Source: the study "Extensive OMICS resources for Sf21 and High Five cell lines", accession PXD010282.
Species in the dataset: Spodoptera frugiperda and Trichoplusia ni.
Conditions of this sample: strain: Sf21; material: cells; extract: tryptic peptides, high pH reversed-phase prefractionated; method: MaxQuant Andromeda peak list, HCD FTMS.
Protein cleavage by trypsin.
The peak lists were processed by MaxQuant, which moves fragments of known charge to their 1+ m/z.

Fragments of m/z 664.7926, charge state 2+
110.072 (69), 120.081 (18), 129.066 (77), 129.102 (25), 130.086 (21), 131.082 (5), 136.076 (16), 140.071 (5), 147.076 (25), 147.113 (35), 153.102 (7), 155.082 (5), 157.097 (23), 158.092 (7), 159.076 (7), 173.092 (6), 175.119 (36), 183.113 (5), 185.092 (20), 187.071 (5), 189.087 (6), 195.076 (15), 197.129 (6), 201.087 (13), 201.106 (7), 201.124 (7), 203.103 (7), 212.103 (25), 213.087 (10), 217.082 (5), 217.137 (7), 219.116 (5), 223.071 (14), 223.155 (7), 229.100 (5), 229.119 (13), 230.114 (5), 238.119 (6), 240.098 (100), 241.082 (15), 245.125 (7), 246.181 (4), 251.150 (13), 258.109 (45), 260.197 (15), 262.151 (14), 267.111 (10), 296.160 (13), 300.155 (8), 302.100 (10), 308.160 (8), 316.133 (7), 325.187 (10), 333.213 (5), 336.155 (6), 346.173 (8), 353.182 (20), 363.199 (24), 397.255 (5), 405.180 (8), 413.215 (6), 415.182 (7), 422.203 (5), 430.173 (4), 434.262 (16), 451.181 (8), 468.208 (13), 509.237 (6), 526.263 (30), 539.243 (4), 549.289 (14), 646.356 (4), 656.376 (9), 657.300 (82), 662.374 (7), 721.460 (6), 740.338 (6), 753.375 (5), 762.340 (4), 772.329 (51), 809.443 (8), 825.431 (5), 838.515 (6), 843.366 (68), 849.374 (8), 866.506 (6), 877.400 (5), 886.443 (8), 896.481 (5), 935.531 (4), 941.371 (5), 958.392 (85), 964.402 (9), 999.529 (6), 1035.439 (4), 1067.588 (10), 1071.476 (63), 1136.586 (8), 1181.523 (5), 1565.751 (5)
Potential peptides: {"EQLDADMYTSR": 0.99}
Modified residues: none
Chemical formula: C54H85N15O22S
Calculated mass: 1327.5714 Da
Precursor error: -0.6 ppm
Explained intensity: 50%
Cleavages seen: 9 of 10
Order not shown by the fragments: E1-Q2
Annotated peaks:
mz,ion
175.119,y1
262.151,y2
363.199,y3
526.263,y4
657.300,y5
772.329,y6
843.366,y7
958.392,y8
1071.476,y9
258.109,b2
158.092,y1-NH3
245.125,y2-NH3
346.173,y3-NH3
509.237,y4-NH3
941.371,y8-NH3
1181.523,y10-H2O
240.098,b2-H2O
241.082,b2-NH3
353.182,b3-H2O
468.208,b4-H2O
539.243,b5-H2O
230.114,a2
159.076,internal-DA-CO
187.071,internal-DA
189.087,internal-TS
201.124,internal-LD-CO
229.119,internal-LD
300.155,internal-LDA
302.100,internal-DAD
415.182,internal-LDAD
136.076,Y immonium